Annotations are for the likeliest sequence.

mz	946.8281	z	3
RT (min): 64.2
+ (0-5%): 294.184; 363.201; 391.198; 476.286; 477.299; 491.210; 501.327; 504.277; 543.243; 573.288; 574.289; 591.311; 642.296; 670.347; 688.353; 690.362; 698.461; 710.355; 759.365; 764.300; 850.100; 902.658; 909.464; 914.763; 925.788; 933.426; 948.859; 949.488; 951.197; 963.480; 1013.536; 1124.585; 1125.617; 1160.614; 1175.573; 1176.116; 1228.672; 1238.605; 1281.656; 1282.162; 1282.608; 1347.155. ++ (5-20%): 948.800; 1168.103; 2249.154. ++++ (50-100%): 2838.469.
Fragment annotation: {"y11": 1228.67, "y21^2": 1168.10, "y23^2 +NI": 1281.66, "b3 +LYN": 391.20, "b4 +I": 504.28, "b5 +S": 591.31, "b6 +P": 688.35, "b20^2": 1124.59, "b23^2 +TDV": 1282.16, "y5-H2O": 573.29, "b5-NH3": 574.29, "b6-H2O": 670.35, "a3": 363.20, "a4": 476.29, "parent": 2838.47}
Top candidate: LYNISPGYQHPKDPNSLLIPTDVEK 90%
Mods: none
Calculated monoisotopic mass: 2837.4600 Da
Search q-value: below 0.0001
From protein: TonB-dependent receptor, plug (Fjoh_1438, A5FJZ8)
Residues: 545-569
Organism: Flavobacterium johnsoniae
Stretches of unproven order: L1-Y2, G7-P14, N15-P20, T21-V23, E24-K25

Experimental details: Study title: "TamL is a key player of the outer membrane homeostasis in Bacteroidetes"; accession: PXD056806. Sample species: Flavobacterium johnsoniae. Recorded for this sample: medium: CYE medium. The peptides come from proteins digested with trypsin. These spectra were measured on timsTOF Pro.